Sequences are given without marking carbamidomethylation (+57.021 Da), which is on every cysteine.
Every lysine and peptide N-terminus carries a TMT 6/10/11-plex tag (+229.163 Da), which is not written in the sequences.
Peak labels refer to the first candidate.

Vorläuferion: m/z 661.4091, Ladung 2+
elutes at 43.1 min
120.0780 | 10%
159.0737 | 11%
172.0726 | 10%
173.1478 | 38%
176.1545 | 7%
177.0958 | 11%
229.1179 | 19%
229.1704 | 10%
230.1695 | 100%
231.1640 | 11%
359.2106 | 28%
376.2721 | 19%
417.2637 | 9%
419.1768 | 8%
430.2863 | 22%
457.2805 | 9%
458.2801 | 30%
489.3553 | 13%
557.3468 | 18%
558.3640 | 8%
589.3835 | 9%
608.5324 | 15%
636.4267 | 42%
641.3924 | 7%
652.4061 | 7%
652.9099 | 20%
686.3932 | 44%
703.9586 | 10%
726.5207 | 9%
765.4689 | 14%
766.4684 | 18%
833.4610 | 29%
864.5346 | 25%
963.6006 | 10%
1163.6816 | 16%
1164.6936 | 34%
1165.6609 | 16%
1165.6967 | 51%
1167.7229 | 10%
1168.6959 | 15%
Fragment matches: {"imm(F)": 120.0780, "int VE": 229.1179, "tag ion": 230.1695, "b1": 359.2106, "y1": 376.2721, "a2": 430.2863, "b2": 458.2801, "y2": 489.3553, "b3": 557.3468, "y3": 636.4267, "precursor-H2O++": 652.4061, "b4": 686.3932, "y4": 765.4689, "b5": 833.4610, "y5": 864.5346, "y6": 963.6006}
Hits:
* EVVEFLK, probability 99%
Mods: only the fixed ones | Chemical formula: C57[13C]8H106N10[15N]2O16 | Monoisotopic mass: 1320.8059 Da | Explained intensity: 54% | Backbone bonds with an ion: 6 of 6 | Protein match: AAA domain-containing protein (HaLaN_15889, A0A699ZJL3) | Observed mass: 1320.804 Da

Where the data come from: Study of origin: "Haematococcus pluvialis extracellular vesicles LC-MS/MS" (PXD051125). Recorded for this sample: organism: Haematococcus pluvialis; material: extracellular vesicles from culture medium; treatment: high light (350 µmol/m2/s) and sodium acetate (45 mM) stress; extract: exosome protein extraction kit, tryptic peptides; method: TMT labelling, HPLC fractionation, LC-MS/MS. Cleavage enzyme: trypsin.